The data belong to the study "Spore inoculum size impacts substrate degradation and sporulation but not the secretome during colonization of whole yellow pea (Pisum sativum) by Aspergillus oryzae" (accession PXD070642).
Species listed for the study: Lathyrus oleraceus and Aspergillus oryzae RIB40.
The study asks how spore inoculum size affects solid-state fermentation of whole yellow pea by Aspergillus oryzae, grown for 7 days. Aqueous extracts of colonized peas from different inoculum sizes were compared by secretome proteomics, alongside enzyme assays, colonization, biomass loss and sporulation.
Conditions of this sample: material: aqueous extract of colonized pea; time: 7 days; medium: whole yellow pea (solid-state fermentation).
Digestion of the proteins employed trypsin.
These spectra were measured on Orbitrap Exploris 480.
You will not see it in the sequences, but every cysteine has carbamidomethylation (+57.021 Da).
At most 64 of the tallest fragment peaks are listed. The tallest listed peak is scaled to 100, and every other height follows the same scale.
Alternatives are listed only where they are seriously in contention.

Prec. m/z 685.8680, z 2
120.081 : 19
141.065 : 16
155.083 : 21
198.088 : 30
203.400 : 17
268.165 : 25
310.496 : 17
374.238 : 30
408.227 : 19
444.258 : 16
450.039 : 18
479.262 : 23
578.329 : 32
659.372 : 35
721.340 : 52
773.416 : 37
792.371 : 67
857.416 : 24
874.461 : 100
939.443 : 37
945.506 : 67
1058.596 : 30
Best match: GTGPLATNGIDAGVK
Probability: 99%
Modifications: none; Chemical formula: C58H99N17O21; Cleavages seen: 7 of 14; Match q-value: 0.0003; Source protein: DNA, SC001 (AO090001000447, Q2UNA0); Measured neutral mass: 1369.721 Da; Order taken from the database: G1-G3, G9-D11, A12-K15
Interpreted peaks:
120.081 : 19 = none
141.065 : 16 = b2-H2O
155.083 : 21 = internal-GP
198.088 : 30 = b3-H2O
203.400 : 17 = none
268.165 : 25 = internal-GPL
310.496 : 17 = none
374.238 : 30 = y4
408.227 : 19 = b5-H2O
444.258 : 16 = none
450.039 : 18 = none
479.262 : 23 = b6-H2O
578.329 : 32 = y12^2
659.372 : 35 = y7
721.340 : 52 = none
773.416 : 37 = y8
792.371 : 67 = none
857.416 : 24 = none
874.461 : 100 = y9
939.443 : 37 = none
945.506 : 67 = y10
1058.596 : 30 = y11